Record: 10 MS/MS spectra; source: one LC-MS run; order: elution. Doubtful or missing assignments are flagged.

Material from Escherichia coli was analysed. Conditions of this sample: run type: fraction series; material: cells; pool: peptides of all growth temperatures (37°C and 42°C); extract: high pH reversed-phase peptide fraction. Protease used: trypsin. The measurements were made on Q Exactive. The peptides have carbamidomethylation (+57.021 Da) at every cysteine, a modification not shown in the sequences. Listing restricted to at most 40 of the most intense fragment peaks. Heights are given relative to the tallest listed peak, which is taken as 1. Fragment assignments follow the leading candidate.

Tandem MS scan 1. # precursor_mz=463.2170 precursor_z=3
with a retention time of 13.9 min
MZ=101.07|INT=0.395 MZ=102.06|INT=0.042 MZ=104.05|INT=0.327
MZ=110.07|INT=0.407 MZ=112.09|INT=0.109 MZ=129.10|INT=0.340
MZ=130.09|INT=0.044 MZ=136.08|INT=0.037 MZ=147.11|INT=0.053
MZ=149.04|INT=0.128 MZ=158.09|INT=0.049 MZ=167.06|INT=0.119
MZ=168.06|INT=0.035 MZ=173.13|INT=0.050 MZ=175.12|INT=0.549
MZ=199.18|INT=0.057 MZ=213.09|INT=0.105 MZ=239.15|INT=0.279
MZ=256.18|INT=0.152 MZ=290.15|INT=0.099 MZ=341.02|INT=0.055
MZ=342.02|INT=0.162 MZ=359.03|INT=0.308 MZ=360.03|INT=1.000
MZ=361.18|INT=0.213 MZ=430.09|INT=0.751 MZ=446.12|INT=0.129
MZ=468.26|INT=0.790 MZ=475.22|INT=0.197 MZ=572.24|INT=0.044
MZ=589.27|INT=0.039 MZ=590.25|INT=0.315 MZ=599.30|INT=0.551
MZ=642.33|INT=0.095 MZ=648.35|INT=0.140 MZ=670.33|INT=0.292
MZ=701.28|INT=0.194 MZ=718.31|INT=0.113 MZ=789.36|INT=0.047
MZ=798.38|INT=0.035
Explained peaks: y1+ 175.12, y2+ 290.15, y3+ 361.18, y4+ 475.22, y5+ 590.25, y6+ 718.31, b2+ 256.18, b4+ 468.26, b5+ 599.30, b6+ 670.33, b7+ 798.38, y1-NH3+ 158.09, y5-H2O+ 572.24, y6-NH3+ 701.28, b2-NH3+ 239.15, internal-PD 213.09, imm(Q) 101.07, imm(M) 104.05, imm(R-NH3) 112.09
Candidates: {"VRPDMAQN(deam)NADR": 0.95}
Modified residues: deamidation on N8 | Molecular formula: C54H90N20O21S | Intensity explained: 54% | Precursor neutral mass: 1386.629 Da

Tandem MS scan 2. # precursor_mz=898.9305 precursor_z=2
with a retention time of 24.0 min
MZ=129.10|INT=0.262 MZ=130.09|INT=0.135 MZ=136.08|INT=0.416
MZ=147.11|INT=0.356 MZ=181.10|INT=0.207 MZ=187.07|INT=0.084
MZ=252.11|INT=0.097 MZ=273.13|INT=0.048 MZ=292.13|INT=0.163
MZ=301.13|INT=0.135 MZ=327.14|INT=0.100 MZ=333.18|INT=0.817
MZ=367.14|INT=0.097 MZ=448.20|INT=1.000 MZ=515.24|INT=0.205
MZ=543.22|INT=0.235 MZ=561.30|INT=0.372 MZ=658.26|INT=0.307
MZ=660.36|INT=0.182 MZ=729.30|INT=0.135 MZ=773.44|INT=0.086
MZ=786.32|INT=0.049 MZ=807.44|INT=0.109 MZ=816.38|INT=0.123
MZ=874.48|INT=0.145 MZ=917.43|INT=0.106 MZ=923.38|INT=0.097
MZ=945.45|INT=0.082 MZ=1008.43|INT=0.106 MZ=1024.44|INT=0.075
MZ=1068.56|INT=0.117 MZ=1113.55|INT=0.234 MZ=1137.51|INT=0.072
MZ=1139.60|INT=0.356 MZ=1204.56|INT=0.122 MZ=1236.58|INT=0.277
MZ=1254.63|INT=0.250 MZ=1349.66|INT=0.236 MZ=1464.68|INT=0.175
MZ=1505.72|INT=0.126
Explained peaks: y1+ 147.11, y3+ 333.18, y4+ 448.20, y6+ 660.36, y7+ 773.44, y8+ 874.48, y10+ 1068.56, y11+ 1139.60, y12+ 1254.63, y15+ 1505.72, b2+ 292.13, b5+ 543.22, b6+ 658.26, b7+ 729.30, b8+ 786.32, b9+ 923.38, b10+ 1024.44, b11+ 1137.51, b12+ 1236.58, b13+ 1349.66, b14+ 1464.68, y1-H2O+ 129.10, y1-NH3+ 130.09, y11-H2O++ 561.30, a5+ 515.24, internal-N(deam)A 187.07, internal-GGH 252.11, internal-GGHN(deam) 367.14, imm(Y) 136.08
Candidates: {"YQGGHN(deam)AGHTLVIN(deam)GEK": 0.99}
Modified residues: deamidation on N6 and deamidation on N14 | Molecular formula: C77H117N23O27 | Intensity explained: 83% | Precursor neutral mass: 1795.846 Da

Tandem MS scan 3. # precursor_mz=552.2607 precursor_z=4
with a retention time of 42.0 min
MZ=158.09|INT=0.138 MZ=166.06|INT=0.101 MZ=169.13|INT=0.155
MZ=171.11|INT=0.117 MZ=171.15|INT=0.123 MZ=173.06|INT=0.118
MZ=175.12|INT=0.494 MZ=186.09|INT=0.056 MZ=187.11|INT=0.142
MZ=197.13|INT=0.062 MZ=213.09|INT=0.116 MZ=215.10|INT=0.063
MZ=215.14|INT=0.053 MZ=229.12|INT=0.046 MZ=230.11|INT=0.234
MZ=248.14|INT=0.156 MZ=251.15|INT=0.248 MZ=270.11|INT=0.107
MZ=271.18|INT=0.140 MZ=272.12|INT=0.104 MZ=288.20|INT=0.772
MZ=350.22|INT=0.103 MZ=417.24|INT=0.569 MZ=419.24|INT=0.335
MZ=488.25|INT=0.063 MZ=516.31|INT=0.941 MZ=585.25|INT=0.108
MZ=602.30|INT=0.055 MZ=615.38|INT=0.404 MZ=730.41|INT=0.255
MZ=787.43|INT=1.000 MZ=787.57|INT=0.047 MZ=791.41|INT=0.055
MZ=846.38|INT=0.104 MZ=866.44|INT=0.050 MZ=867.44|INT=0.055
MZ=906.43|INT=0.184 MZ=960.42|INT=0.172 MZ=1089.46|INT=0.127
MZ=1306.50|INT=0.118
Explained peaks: y1+ 175.12, y2+ 288.20, y3+ 417.24, y4+ 516.31, y5+ 615.38, y6+ 730.41, y7+ 787.43, b2+ 251.15, b3+ 350.22, b5+ 602.30, b7+ 846.38, b8+ 960.42, b9+ 1089.46, b11+ 1306.50, y1-NH3+ 158.09, y2-NH3+ 271.18, internal-GI 171.11, internal-GD 173.06, internal-DV-CO 187.11, internal-DV 215.10, internal-VE 229.12, internal-GDV 272.12
Candidates: {"LHVHDEN(deam)NECGIGDVVEIR": 0.80, "LHVHDENN(deam)ECGIGDVVEIR": 0.15}
Precursor neutral mass: 2205.014 Da

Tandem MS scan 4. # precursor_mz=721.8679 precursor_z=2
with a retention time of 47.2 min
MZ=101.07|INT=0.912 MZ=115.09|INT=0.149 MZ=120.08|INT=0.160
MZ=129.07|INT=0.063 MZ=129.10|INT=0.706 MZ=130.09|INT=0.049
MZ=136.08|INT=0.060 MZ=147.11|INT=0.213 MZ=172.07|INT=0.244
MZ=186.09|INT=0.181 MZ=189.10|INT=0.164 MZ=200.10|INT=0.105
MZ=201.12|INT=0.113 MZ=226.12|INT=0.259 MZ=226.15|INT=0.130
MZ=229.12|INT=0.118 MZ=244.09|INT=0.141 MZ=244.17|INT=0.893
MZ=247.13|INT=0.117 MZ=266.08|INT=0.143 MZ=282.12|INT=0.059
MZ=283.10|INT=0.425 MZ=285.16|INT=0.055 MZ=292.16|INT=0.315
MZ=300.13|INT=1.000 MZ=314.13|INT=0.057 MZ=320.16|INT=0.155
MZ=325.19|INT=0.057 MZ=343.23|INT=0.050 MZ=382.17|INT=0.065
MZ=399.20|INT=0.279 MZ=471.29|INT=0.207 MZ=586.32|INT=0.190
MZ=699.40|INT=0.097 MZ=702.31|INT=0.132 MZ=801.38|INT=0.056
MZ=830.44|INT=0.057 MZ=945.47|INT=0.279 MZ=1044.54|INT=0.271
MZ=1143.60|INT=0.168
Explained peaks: y1+ 147.11, y2+ 244.17, y3+ 343.23, y5+ 471.29, y6+ 586.32, y7+ 699.40, y8+ 830.44, y9+ 945.47, y10+ 1044.54, y11+ 1143.60, b2+ 172.07, b3+ 300.13, b4+ 399.20, y1-H2O+ 129.10, y1-NH3+ 130.09, y2-H2O+ 226.15, b3-H2O+ 282.12, b3-NH3+ 283.10, b4-NH3+ 382.17, internal-GA 129.07, internal-GQ 186.09, internal-LN(deam)-CO 201.12, internal-LN(deam) 229.12, internal-N(deam)GA 244.09, internal-GQV 285.16, internal-GAVP 325.19, imm(Q) 101.07
Candidates: {"NGQVVDMLN(deam)GAVPK": 0.99}
Modified residues: deamidation on N9 | Molecular formula: C61H103N17O21S | Intensity explained: 79% | Precursor neutral mass: 1441.721 Da

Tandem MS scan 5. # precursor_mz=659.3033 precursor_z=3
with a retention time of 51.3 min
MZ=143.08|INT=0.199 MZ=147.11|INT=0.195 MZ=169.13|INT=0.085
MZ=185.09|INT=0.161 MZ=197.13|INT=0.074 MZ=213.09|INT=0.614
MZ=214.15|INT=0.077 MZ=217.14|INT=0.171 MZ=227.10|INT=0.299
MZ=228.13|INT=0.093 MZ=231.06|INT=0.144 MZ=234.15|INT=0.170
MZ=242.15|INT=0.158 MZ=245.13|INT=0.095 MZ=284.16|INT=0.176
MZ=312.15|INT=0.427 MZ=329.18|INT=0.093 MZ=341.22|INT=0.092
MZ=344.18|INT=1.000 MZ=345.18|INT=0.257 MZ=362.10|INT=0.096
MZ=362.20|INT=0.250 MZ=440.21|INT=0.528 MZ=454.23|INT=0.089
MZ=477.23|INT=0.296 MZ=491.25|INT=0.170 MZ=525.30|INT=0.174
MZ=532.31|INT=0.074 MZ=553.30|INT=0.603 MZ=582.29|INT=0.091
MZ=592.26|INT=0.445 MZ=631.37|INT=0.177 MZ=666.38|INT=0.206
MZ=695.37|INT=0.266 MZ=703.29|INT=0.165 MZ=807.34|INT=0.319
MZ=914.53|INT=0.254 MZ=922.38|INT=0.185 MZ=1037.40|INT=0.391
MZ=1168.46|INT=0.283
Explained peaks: y1+ 147.11, y2+ 234.15, y3+ 362.20, y4+ 477.23, y5+ 592.26, y7+ 807.34, y8+ 922.38, y9+ 1037.40, b2+ 143.08, b5+ 454.23, b6+ 582.29, b7+ 695.37, y3-NH3+ 345.18, y6-NH3+ 703.29, internal-PDV 312.15, internal-VQL 341.22, internal-MN(deam)D 362.10, internal-PDVQ 440.21, internal-PDVQL 553.30, internal-PDVQLL 666.38
Candidates: {"AAPDVQLLMN(deam)DSQN(deam)DQSK": 0.99}
Modified residues: deamidation on N10 and deamidation on N14 | Molecular formula: C80H130N22O34S | Intensity explained: 55% | Precursor neutral mass: 1974.888 Da

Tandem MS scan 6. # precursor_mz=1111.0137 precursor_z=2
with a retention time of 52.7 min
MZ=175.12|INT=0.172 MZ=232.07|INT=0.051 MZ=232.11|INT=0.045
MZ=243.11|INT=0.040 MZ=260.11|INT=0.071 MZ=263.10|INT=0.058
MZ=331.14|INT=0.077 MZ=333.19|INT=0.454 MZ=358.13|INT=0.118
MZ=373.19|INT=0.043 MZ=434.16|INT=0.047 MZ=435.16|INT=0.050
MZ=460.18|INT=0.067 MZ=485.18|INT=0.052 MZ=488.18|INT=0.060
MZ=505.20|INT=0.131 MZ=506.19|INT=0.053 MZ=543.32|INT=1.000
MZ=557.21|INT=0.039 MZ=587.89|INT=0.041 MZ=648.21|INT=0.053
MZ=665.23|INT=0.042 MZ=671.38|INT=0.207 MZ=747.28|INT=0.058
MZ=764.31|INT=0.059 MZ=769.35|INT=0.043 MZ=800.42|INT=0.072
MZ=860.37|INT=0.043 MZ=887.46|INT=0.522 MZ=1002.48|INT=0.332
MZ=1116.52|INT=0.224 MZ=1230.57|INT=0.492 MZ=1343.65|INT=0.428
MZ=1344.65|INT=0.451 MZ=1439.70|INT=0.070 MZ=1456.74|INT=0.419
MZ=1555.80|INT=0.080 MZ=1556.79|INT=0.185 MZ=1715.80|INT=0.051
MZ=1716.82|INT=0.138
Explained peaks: none
Candidates: not identified
Precursor neutral mass: 2220.013 Da

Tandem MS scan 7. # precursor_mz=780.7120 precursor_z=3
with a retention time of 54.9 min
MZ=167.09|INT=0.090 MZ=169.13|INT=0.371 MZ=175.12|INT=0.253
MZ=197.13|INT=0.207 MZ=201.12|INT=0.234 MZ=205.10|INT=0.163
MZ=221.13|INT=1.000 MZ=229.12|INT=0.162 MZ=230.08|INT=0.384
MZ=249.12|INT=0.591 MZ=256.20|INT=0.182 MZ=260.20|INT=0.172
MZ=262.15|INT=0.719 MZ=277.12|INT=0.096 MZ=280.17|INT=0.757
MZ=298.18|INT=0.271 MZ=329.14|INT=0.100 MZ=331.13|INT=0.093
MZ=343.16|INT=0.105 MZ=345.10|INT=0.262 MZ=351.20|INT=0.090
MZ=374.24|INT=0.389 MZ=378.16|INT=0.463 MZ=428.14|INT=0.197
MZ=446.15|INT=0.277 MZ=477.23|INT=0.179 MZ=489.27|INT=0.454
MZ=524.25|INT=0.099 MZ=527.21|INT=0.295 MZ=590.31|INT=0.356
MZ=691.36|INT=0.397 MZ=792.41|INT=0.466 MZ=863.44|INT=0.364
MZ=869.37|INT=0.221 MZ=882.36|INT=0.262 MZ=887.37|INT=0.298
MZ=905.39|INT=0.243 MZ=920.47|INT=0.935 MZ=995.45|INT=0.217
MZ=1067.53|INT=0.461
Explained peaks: y2+ 260.20, y3+ 374.24, y4+ 489.27, y5+ 590.31, y6+ 691.36, y7+ 792.41, y8+ 863.44, y9+ 920.47, y10+ 1067.53, b2+ 230.08, b3+ 345.10, b4+ 446.15, b9+ 905.39, b4-H2O+ 428.14, b5-H2O+ 527.21, b9-H2O+ 887.37, internal-PV-CO 169.13, internal-PV 197.13, internal-TV 201.12, internal-FG 205.10, internal-PVT-H2O 280.17, internal-PVT 298.18, internal-NDT 331.13, internal-N(deam)NI 343.16
Candidates: {"N(deam)NDTVTTSAPVTAFGATTTN(deam)NIK": 0.70, "NN(deam)DTVTTSAPVTAFGATTTN(deam)NIK": 0.20, "N(deam)NDTVTTSAPVTAFGATTTNN(deam)IK": 0.05}
Precursor neutral mass: 2339.114 Da

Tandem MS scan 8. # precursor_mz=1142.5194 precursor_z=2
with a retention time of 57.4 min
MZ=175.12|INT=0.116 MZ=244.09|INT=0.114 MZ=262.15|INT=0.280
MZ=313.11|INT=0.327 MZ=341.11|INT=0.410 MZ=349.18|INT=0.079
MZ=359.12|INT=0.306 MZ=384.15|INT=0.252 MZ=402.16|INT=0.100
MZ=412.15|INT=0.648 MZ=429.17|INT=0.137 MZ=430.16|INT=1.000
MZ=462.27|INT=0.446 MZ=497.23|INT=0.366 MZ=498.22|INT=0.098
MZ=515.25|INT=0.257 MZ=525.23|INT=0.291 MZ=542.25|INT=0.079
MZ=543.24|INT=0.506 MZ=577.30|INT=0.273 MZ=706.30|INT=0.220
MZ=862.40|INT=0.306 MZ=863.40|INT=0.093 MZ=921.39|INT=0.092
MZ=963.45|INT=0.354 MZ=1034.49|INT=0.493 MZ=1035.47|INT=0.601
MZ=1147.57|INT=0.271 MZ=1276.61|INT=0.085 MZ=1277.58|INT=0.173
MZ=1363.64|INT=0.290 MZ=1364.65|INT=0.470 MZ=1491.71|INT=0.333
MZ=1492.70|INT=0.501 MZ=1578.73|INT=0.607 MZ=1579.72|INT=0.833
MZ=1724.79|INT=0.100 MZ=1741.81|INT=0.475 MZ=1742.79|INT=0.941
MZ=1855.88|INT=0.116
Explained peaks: y1+ 175.12, y2+ 262.15, y3+ 349.18, y4+ 462.27, y5+ 577.30, y8+ 862.40, y9+ 963.45, y10+ 1034.49, y11+ 1147.57, y12+ 1276.61, y13+ 1363.64, y15+ 1491.71, y16+ 1578.73, y17+ 1741.81, b3+ 244.09, b4+ 359.12, b5+ 430.16, b6+ 543.24, b7+ 706.30, b10+ 921.39, y17-NH3+ 1724.79, b4-H2O+ 341.11, b5-H2O+ 412.15, b6-H2O+ 525.23, a5+ 402.16, a6+ 515.25, y13+ M+1 1364.65, y16+ M+1 1579.72
Candidates: {"N(deam)GAN(deam)AIYSGASEIATGNNDLSSR": 0.98}
Modified residues: deamidation on N1 and deamidation on N4 | Molecular formula: C92H146N28O40 | Intensity explained: 73% | Precursor neutral mass: 2283.024 Da

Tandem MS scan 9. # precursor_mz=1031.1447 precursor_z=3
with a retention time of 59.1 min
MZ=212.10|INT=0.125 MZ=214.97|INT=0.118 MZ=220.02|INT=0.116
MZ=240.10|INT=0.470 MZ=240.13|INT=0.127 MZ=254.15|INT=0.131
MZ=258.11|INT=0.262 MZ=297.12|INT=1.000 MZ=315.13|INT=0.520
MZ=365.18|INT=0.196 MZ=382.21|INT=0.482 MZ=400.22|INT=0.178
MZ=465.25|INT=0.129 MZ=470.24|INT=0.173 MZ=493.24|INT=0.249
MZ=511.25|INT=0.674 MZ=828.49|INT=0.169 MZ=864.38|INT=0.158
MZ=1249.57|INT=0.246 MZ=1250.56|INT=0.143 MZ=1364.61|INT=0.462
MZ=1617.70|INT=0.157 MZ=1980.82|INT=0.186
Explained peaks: y7+ 864.38, y11+ 1249.57, y12+ 1364.61, y18+ 1980.82, b2+ 258.11, b3+ 315.13, b2-H2O+ 240.10, b3-H2O+ 297.12, b5-H2O+ 511.25, internal-QGLT 400.22, internal-PVLC 470.24
Candidates: {"EQGLTPVLCIGETEAEN(deam)EAGKTEEVCAR": 0.40, "other": 0.60}
Precursor neutral mass: 3090.412 Da

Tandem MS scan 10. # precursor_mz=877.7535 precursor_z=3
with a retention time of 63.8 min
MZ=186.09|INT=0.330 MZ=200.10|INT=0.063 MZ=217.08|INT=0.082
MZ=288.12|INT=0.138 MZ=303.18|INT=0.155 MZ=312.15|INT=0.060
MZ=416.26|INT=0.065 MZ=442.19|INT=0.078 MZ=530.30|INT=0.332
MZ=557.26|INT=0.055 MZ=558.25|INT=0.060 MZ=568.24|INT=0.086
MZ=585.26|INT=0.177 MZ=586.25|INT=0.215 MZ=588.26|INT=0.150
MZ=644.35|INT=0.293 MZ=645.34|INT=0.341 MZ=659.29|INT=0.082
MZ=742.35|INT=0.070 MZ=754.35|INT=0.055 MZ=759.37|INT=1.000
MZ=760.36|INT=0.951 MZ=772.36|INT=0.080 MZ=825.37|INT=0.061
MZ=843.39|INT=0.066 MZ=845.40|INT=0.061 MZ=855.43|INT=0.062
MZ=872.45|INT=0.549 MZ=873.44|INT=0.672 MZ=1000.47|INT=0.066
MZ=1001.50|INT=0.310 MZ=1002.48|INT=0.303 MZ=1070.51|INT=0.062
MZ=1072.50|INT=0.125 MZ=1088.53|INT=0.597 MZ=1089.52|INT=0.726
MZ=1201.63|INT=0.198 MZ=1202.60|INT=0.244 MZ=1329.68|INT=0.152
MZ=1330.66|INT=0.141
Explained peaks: y2+ 303.18, y3+ 416.26, y4+ 530.30, y5+ 645.34, y6+ 759.37, y7+ 872.45, y8+ 1001.50, y9+ 1088.53, y10+ 1201.63, y12+ 1329.68, b2+ 186.09, b6+ 586.25, b8+ 772.36, b9+ 843.39, b11+ 1072.50, y6-NH3+ 742.35, y7-NH3+ 855.43, y9-H2O+ 1070.51, b6-H2O+ 568.24, b8-H2O+ 754.35, b9-H2O+ 825.37, a6+ 558.25, internal-AQ 200.10, internal-SE 217.08, internal-TEG 288.12
Candidates: {"NAN(deam)DGISVAQTTEGALSEINN(deam)NLQR": 0.40, "NAN(deam)DGISVAQTTEGALSEIN(deam)NNLQR": 0.20, "N(deam)ANDGISVAQTTEGALSEINN(deam)NLQR": 0.20, "N(deam)ANDGISVAQTTEGALSEIN(deam)NNLQR": 0.10}
Precursor neutral mass: 2630.239 Da